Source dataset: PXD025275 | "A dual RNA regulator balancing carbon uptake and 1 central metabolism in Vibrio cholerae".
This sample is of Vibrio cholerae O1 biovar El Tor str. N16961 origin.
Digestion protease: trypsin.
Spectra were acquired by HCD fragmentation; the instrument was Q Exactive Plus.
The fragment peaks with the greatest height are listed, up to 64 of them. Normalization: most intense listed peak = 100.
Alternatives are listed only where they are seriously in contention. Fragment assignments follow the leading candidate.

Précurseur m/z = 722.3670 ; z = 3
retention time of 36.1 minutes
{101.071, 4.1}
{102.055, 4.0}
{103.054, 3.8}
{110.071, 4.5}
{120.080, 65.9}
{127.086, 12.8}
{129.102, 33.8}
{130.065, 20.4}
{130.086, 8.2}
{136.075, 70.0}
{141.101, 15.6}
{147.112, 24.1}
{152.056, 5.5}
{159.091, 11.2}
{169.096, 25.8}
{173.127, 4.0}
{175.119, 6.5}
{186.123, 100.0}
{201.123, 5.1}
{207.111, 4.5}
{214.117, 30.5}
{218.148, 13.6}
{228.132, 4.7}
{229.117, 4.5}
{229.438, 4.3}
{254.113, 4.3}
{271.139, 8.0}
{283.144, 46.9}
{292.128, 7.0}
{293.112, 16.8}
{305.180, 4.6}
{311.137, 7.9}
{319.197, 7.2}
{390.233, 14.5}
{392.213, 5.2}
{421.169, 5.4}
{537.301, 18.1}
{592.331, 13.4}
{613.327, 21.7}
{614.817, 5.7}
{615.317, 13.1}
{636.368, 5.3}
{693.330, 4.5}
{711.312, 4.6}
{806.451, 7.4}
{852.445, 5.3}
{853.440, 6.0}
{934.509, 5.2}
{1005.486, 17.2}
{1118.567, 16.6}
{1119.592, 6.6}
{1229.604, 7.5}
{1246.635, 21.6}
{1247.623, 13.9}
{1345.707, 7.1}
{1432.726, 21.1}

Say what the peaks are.
a2 186.123, imm Y 136.075, imm F 120.080, y1-18 129.102, b2 214.117, y1 147.112, y11 1246.635, y13 1432.726, y5 537.301, y9 1005.486, int. YE 293.112, y10 1118.567, y4 390.233, y2 218.148, y11-17^2 615.317, y1-17 130.086, b3 271.139, y11-17 1229.604, y3 319.197, y12 1345.707, int. GAY 292.128, y11-18^2 614.817, int. GAYE 421.169, y8 852.445, y6 636.368, y2-17 201.123, int. VQ 228.132, int. EV 229.117, imm H 110.071, b3-17 254.113, imm Q 101.071, imm E 102.055

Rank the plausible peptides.
NVGAYEVSVQLH(ox)SEVFATAK
Probability correct: 0.90

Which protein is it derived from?
Large ribosomal subunit protein bL9 (rplI, Q9KUY9), residues 124 to 143.